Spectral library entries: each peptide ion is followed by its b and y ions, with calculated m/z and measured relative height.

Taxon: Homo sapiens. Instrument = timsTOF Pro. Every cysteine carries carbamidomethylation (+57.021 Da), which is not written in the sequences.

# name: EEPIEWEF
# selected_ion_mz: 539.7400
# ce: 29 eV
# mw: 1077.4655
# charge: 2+
259.09[53][b2] 295.13[50][y2] 356.15[71][b3] 469.23[99][b4] 598.27[100][b5] 784.35[18][b6]
820.39[35][y6] 913.39[21][b7]

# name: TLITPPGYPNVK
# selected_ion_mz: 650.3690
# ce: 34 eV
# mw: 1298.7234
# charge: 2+
215.14[12][b2] 328.22[11][b3] 429.27[15][b4] 457.28[25][y4] 526.32[11][b5] 620.34[18][y5]
677.36[8][y6] 680.40[3][b7] 774.41[26][y7] 871.47[100][y8] 972.51[23][y9] 1054.56[1][b10]
1085.60[19][y10]

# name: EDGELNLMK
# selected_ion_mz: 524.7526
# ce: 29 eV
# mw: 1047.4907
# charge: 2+
391.24[40][y3] 505.28[7][y4] 618.36[100][y5] 747.41[29][y6] 804.43[72][y7] 919.46[68][y8]

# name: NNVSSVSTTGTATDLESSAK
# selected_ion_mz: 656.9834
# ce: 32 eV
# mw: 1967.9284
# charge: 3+
392.21[66][y4] 521.26[48][y5] 634.34[100][y6] 850.42[65][y8] 890.42[79][b9] 921.45[66][y9]

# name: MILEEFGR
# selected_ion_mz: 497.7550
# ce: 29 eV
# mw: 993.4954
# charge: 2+
245.13[37][b2] 358.22[41][b3] 379.21[48][y3] 508.25[45][y4] 637.29[58][y5] 750.38[100][y6]
863.46[11][y7]

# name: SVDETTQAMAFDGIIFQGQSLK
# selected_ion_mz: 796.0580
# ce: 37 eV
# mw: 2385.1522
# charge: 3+
260.20[16][y2] 302.13[24][b3] 330.69[15][y6++] 347.23[56][y3] 404.22[30][y7++] 431.18[30][b4]
460.76[18][y8++] 475.29[17][y4] 517.31[20][y9++] 532.22[25][b5] 532.31[100][y5] 545.82[14][y10++]
603.33[20][y11++] 633.27[11][b6] 660.37[54][y6] 712.38[14][y13++] 761.33[11][b7] 807.44[93][y7]
832.37[37][b8] 877.45[17][y16++] 920.52[49][y8] 927.97[12][y17++] 963.41[22][b9] 1033.60[9][y9]
1034.45[14][b10] 1090.63[12][y10] 1205.65[13][y11] 1296.54[11][b12] 1352.72[17][y12] 1353.56[4][b13]
1423.76[9][y13]

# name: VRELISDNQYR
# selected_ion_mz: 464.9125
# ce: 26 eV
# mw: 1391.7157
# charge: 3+
338.18[49][y2] 349.71[46][b6++] 385.22[98][b3] 466.24[40][y3] 498.30[100][b4] 528.28[32][b9++]
580.28[37][y4] 611.39[27][b5] 695.31[58][y5] 698.42[33][b6] 782.34[60][y6] 813.45[37][b7]
927.49[30][b8]

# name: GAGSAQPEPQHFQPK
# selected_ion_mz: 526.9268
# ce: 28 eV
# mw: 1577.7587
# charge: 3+
244.17[38][y2] 344.16[23][b5] 372.22[38][y3] 392.71[39][y6++] 441.24[100][y7++] 519.29[44][y4]
554.28[67][y9++] 569.27[25][b7] 656.35[26][y5] 697.35[17][y12++] 698.31[28][b8] 725.86[99][y13++]
881.46[49][y7] 1010.51[31][y8] 1107.56[25][y9]

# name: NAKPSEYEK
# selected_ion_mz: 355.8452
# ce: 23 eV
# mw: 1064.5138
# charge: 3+
284.63[59][y4++] 328.15[100][y5++] 376.68[51][y6++] 476.24[76][y8++] 568.26[56][y4] 752.35[50][y6]

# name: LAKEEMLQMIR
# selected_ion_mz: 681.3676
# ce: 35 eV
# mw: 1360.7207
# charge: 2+
288.20[55][y2] 419.24[100][y3] 547.30[52][y4] 660.39[78][y5] 791.43[45][y6] 920.47[61][y7]
1049.51[28][y8] 1177.61[46][y9]

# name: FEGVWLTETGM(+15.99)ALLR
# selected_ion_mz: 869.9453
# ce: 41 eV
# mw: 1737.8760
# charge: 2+
277.12[41][b2] 288.20[61][y2] 334.14[53][b3] 401.29[39][y3] 433.21[100][b4] 472.32[44][y4]
619.29[63][b5] 676.38[50][y6] 732.37[79][b6] 777.43[46][y7] 833.42[41][b7] 906.47[48][y8]
962.46[37][b8] 1007.52[96][y9] 1063.51[28][b9] 1120.60[41][y10] 1306.68[7][y11]

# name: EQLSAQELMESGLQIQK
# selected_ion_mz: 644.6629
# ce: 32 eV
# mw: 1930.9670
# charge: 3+
258.11[49][b2] 275.17[26][y2] 371.19[33][b3] 387.23[27][y7++] 388.26[32][y3] 458.22[30][b4]
516.31[25][y4] 529.26[50][b5] 629.40[35][y5] 657.32[42][b6] 686.42[29][y6] 773.45[68][y7]
786.36[31][b7] 899.45[47][b8] 902.49[100][y8] 1030.49[21][b9] 1033.53[12][y9]